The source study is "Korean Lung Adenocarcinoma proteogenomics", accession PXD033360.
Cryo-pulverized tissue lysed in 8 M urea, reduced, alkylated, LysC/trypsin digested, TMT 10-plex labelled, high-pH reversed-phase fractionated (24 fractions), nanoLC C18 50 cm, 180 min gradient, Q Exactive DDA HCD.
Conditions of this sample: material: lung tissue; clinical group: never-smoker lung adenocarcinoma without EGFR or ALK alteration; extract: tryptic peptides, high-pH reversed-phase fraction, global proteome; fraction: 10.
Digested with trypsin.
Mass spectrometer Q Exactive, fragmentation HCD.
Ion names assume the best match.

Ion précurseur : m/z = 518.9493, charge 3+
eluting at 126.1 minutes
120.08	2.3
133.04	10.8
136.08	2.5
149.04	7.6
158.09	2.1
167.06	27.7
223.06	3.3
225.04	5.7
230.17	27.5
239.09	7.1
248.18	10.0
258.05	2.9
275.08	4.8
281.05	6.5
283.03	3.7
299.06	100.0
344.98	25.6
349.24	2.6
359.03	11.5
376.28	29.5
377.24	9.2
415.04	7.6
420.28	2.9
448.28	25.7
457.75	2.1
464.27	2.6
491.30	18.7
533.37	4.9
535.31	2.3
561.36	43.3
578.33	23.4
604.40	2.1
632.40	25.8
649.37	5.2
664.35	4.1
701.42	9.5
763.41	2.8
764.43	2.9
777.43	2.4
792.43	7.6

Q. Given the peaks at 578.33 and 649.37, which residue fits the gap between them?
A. It works out to 71.04, which fits alanine (A) (residue mass 71.04).

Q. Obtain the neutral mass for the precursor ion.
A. 1553.826 Da, the result of (m/z minus 1.00728) times 3.

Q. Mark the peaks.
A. y1 +K[+229.1629] (376.28) | y2 +D (491.30) | y3 +S (578.33) | y4 +A (649.37) | y5 +N (763.41) | b1 +[+229.1629]-F (377.24) | b2 +A (448.28) | b3 +L (561.36) | b4 +A (632.40) | b5 +C[+57.0215] (792.43) | a1 (349.24) | a2 (420.28) | a3 (533.37) | a4 (604.40) | a5 (764.43) | internal-C[+57.0215]N (275.08) | immonium F (120.08) | immonium C(cam) (133.04) | cleaved tag (230.17)

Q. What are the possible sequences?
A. [+229.1629]-FALAC[+57.0215]NASDK[+229.1629] (99%)

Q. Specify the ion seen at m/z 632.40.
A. The peak at m/z 632.40 is the ion b4, which here means the first 4 residues (FALA), charge 1+.

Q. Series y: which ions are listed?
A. y1, y2, y3, y4 and y5.

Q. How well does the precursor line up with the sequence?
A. By calculation the m/z is 518.9499, which means an error of -1.1 ppm.